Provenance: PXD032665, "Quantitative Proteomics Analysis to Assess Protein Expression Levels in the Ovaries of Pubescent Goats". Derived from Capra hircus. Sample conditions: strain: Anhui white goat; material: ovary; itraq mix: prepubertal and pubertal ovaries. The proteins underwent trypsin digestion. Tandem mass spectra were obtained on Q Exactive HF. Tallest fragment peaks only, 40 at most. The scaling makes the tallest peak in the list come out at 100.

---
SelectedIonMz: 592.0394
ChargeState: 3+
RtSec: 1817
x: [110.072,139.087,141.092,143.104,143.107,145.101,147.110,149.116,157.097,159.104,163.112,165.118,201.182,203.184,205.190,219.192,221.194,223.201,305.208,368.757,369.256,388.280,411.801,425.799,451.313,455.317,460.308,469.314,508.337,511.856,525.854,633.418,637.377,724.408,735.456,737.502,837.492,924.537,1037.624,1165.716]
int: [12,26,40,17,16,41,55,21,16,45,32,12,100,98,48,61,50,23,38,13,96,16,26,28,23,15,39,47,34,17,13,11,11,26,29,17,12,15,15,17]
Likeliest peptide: [iTRAQ8plex]-K[iTRAQ8plex]LSLSEGK[iTRAQ8plex]
Certainty: 99%
Molecular formula: C58[13C]21H140N19[15N]3O22
Monoisotopic mass: 1773.1128 Da
Error: -9.3 ppm
Cleavages seen: 7 of 7
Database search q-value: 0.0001
Species: Capra hircus
Observed mass: 1773.096 Da
Residues the ladder does not order: none
Annotation: cleaved tag at 305.21; b1 2+ at 369.26; b2 2+ at 425.80; y1 at 451.31; b3-H2O 2+ at 460.31; b3 2+ at 469.31; y2 at 508.34; b4 2+ at 525.85; y3 at 637.38; y4 at 724.41; b1 at 737.50; y5 at 837.49; y6 at 924.54; y7 at 1037.62